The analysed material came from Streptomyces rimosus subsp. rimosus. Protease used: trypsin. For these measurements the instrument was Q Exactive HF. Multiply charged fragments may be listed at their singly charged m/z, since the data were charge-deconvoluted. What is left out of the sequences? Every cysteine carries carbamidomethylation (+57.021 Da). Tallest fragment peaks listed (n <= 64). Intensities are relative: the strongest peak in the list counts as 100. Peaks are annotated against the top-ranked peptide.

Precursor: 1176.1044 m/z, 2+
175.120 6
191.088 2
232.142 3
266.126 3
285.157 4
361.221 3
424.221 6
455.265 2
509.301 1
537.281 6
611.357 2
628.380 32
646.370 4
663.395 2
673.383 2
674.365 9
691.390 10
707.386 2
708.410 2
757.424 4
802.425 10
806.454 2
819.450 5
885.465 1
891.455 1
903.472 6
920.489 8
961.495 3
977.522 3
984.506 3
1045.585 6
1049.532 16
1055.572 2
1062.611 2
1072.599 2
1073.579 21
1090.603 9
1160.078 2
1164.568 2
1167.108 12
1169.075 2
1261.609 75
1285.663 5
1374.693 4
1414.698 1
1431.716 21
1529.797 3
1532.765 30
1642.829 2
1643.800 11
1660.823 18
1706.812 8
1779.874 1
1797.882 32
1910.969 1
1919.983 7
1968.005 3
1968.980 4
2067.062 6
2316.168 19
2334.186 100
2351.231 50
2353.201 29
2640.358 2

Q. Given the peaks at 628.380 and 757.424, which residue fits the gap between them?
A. Subtraction gives 129.044, which matches the residue mass of glutamate (E) (129.043).

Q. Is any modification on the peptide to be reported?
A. No, none to report.

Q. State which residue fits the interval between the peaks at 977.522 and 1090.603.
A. Spacing 113.081 -> leucine or isoleucine (L/I), residue mass 113.084.

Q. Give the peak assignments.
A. 175.12 = y1+ +R, 361.22 = y3+ +SV, 628.38 = y6+ +PGL, 757.42 = y7+ +E, 1049.53 = y9+ +EY, 1164.57 = y10+ +D, 1261.61 = y11+ +P, 1374.69 = y12+ +I, 1532.77 = y14+ +TG, 1660.82 = y15+ +Q, 1797.88 = y16+ +H, 1910.97 = y17+ +L, 1968.01 = y18+ +G, 984.51 = y18++, 2067.06 = y19+ +V, 285.16 = b3+ +QGV, 691.39 = b7+, 819.45 = b8+ +Q, 977.52 = b10+ +TG, 1090.60 = b11+ +I, 1431.72 = b14+ +PDE, 611.36 = y6-NH3+, 1643.80 = y15-NH3+, 1779.87 = y16-H2O+, 424.22 = b5-NH3+, 673.38 = b7-H2O+, 674.37 = b7-NH3+, 802.43 = b8-NH3+, 903.47 = b9-NH3+, 1072.60 = b11-H2O+, 1073.58 = b11-NH3+, 1285.66 = b13-NH3+, 1414.70 = b14-NH3+, 1706.81 = b16-NH3+, 663.40 = a7+, 1062.61 = a11+, 1167.11 = prec-H2O++, 266.13 = int. HQ

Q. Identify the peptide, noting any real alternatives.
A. QGVVGLHQTGIPDEYEPGLSVR (almost certain)

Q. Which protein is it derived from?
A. Major membrane protein I (mmpI2, A0ABY3YUV1), residues 410 to 431.

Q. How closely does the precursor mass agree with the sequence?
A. With a calculated m/z of 1176.1031, the error comes to +1.1 ppm.

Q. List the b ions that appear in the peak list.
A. b3, b7, b8, b10, b11 and b14.

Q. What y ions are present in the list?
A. y1, y3, y6, y7, y9, y10, y11, y12, y14, y15, y16, y17, y18 and y19.